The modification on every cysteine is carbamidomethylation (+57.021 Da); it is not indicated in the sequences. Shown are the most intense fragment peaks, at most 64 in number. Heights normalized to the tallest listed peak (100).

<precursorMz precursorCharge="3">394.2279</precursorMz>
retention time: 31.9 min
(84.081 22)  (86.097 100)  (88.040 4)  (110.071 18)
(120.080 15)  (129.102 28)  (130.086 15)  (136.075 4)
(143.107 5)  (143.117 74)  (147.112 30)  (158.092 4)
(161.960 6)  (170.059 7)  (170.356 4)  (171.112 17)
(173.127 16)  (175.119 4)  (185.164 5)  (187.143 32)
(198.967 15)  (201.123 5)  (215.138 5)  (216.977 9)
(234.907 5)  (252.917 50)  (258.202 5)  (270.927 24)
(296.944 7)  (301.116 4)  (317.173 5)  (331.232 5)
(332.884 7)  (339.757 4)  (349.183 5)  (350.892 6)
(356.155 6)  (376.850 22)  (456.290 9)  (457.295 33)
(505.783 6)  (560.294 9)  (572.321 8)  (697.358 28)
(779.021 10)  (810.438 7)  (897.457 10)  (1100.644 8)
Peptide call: AVLSIHNDALK (prob. 99%)
PTMs: none; Mass error: +0.6 ppm; Matched intensity: 52%; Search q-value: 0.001; From protein: asparagine synthase (glutamine-hydrolyzing) (GSPATT00000284001, Q6BFY9); Precursor neutral mass: 1179.662 Da; Order taken from the database: A1-V2, L3-S4, H6-D8, A9-L10
Peak labels: 147.112 (y1), 331.232 (y3), 697.358 (y6), 349.183 (y6 2+), 810.438 (y7), 505.783 (y9 2+), 171.112 (b2), 129.102 (y1-H2O), 130.086 (y1-NH3), 143.117 (a2), 173.127 (LS-CO internal), 201.123 (LS internal), 84.081 (imm. K-NH3), 86.097 (imm. L/I), 88.040 (imm. D), 110.071 (imm. H)

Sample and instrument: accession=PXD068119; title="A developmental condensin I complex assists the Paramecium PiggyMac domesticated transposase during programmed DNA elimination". Biological source: Paramecium tetraurelia. The protease used was trypsin. The mass spectrometer used for acquisition was timsTOF Pro 2.